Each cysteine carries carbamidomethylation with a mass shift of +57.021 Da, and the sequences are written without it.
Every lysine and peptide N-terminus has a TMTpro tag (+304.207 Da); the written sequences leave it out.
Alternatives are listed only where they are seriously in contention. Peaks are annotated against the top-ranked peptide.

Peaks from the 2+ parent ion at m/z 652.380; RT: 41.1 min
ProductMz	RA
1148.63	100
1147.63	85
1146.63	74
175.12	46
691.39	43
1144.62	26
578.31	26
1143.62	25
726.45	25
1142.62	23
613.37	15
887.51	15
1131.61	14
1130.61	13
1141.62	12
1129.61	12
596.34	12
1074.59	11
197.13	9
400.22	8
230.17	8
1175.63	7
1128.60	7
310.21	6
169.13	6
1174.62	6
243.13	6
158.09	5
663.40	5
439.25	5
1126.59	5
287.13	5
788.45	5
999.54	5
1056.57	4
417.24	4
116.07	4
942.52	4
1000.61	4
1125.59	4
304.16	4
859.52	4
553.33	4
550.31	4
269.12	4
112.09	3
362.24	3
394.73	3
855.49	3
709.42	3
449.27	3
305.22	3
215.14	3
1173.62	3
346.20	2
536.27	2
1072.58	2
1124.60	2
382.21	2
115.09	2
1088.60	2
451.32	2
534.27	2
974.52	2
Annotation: 175.12 y1+; 304.16 y2+; 417.24 y3+; 613.37 y5+; 726.45 y6+; 855.49 y7+; 942.52 y8+; 362.24 b1+; 449.27 b2+; 578.31 b3+; 691.39 b4+; 788.45 b5+; 887.51 b6+; 1000.61 b7+; 158.09 y1-NH3+; 287.13 y2-NH3+; 400.22 y3-NH3+; 596.34 y5-NH3+; 709.42 y6-NH3+; 550.31 a3+; 663.40 a4+; 859.52 a6+; 310.21 int(LPV); 439.25 int(ELPV); 112.09 immonium R-NH3; 305.22 intact tag
Call: GSELPVLER - almost certain, 99%
Modified residues: only the fixed ones; Elemental formula: C51[13C]7H99N13[15N]2O18; Share of listed intensity explained: 34%; Cleavages seen: 8 of 8; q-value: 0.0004; Measured neutral mass: 1302.745 Da

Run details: Taxonomy: Homo sapiens. Sample details: material: cells. The proteins were cleaved with trypsin. These are HCD spectra.